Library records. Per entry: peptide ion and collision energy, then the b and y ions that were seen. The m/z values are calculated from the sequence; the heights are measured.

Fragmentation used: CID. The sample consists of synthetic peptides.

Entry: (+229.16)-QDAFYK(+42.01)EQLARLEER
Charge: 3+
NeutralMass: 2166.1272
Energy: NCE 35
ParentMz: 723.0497
mz: [1281.631, 1153.573, 1024.530, 997.015, 932.494, 905.460, 867.972, 854.425, 847.947, 812.428, 811.430, 773.426, 702.389, 697.861, 691.361, 657.362, 577.290, 546.288, 544.293, 512.769, 507.788, 473.256, 433.204, 358.229, 304.162]
rel_int: [10, 60, 50, 350, 1000, 100, 80, 80, 340, 70, 120, 20, 50, 40, 160, 20, 10, 40, 40, 10, 120, 160, 10, 30, 200]
annotation: ["b8", "b7", "b6", "b14++", "b13++", "y14++", "b12++", "b5", "y13++", "y12++", "b11++", "y6", "y5", "b9++", "b4", "y10++", "b7++", "y4", "b3", "b6++", "y8++", "b2", "y3", "b1", "y2"]

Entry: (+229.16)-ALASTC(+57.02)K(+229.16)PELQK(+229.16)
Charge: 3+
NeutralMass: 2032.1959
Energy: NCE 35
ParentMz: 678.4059
mz: [1200.772, 1190.697, 867.005, 843.514, 833.439, 829.471, 810.463, 774.945, 765.442, 746.461, 731.429, 708.900, 673.408, 644.378, 617.418, 600.889, 595.852, 572.361, 504.334, 485.328, 422.260, 414.291, 376.276, 301.207]
rel_int: [20, 50, 730, 970, 70, 390, 430, 490, 310, 50, 190, 540, 30, 30, 380, 240, 1000, 120, 170, 220, 20, 220, 220, 240]
annotation: ["y6", "b7", "y11++", "y5", "b6", "b11++", "y10++", "y9++", "b10++", "y4", "y8++", "b9++", "b5", "b8++", "y3", "y6++", "b7++", "b4", "y2", "b3", "y5++", "b2", "y1", "b1"]

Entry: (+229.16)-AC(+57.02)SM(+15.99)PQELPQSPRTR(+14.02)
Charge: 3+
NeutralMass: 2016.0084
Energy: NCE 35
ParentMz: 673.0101
mz: [1162.543, 1097.606, 1049.459, 968.564, 920.417, 914.948, 864.424, 858.911, 855.480, 778.896, 758.427, 695.305, 661.862, 630.368, 613.336, 549.307, 548.270, 543.336, 484.785, 461.238, 446.283, 428.243, 315.688, 301.207, 290.182, 272.172]
rel_int: [100, 10, 260, 30, 40, 100, 50, 100, 350, 40, 20, 390, 180, 50, 130, 90, 70, 60, 1000, 40, 10, 400, 20, 70, 20, 30]
annotation: ["b8", "y9", "b7", "y8", "b6", "b14++", "b13++", "y14++", "y7", "y13++", "y6", "b4", "y11++", "y5", "y10++", "y9++", "b3", "y4", "y8++", "b2", "y3", "y7++", "y5++", "b1", "y2", "y4++"]

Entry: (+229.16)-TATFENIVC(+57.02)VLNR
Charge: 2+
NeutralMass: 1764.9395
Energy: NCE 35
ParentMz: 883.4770
mz: [1591.835, 1477.792, 1435.736, 1364.708, 1265.640, 1263.651, 1116.583, 1105.609, 1006.541, 987.540, 893.457, 873.497, 779.414, 760.413, 718.372, 682.853, 661.345, 650.371, 632.329, 503.303, 501.314, 402.255, 331.218, 289.162]
rel_int: [320, 210, 750, 1000, 330, 610, 560, 830, 780, 940, 740, 210, 800, 670, 20, 20, 600, 340, 130, 680, 170, 530, 310, 40]
annotation: ["b12", "b11", "y12", "b10", "b9", "y10", "y9", "b8", "b7", "y8", "b6", "y7", "b5", "y6", "y12++", "y11++", "y5", "b4", "y10++", "b3", "y4", "b2", "b1", "y2"]

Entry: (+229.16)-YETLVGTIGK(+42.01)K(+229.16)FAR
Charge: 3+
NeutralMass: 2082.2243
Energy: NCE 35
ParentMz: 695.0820
mz: [1347.831, 1333.756, 1248.763, 1191.741, 1163.651, 1106.630, 1090.693, 993.545, 977.609, 955.064, 920.588, 919.545, 892.498, 846.011, 835.476, 781.485, 750.482, 736.408, 730.961, 674.419, 667.382, 624.885, 623.324, 596.374, 545.850, 522.276, 489.308, 460.798, 393.234, 246.156]
rel_int: [50, 20, 180, 70, 30, 40, 110, 160, 390, 1000, 250, 370, 170, 910, 360, 660, 100, 550, 80, 510, 60, 290, 240, 120, 100, 320, 230, 20, 230, 20]
annotation: ["y10", "b10", "y9", "y8", "b9", "b8", "y7", "b7", "y6", "b13++", "y5", "b12++", "b6", "b11++", "b5", "y12++", "y4", "b4", "y11++", "y10++", "b10++", "y9++", "b3", "y8++", "y7++", "b2", "y6++", "y5++", "b1", "y2"]

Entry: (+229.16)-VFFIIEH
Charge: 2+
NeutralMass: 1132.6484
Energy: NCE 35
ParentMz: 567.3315
mz: [978.586, 849.544, 805.424, 736.460, 658.356, 623.375, 511.287, 476.307, 398.203, 329.239, 285.119]
rel_int: [1000, 600, 30, 540, 10, 150, 20, 40, 80, 40, 120]
annotation: ["b6", "b5", "y6", "b4", "y5", "b3", "y4", "b2", "y3", "b1", "y2"]

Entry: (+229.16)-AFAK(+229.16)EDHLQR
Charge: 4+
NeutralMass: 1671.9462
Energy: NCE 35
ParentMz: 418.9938
mz: [797.390, 686.880, 685.895, 668.347, 629.353, 613.346, 577.828, 560.824, 553.320, 519.313, 503.310, 500.285, 458.256, 457.599, 448.276, 438.789, 416.262, 409.233, 399.199, 385.554, 334.677, 303.178, 301.207, 277.164, 223.454, 208.634, 175.119]
rel_int: [10, 10, 10, 30, 190, 20, 20, 920, 110, 30, 1000, 230, 80, 60, 130, 250, 30, 50, 170, 40, 510, 350, 30, 480, 20, 20, 190]
annotation: ["y6", "y9++", "b8++", "y5", "b7++", "y8++", "y7++", "b6++", "y4", "b3", "b5++", "b9+++", "y9+++", "b8+++", "b2", "b4++", "y3", "y8+++", "y6++", "y7+++", "y5++", "y2", "b1", "y4++", "y5+++", "y3++", "y1"]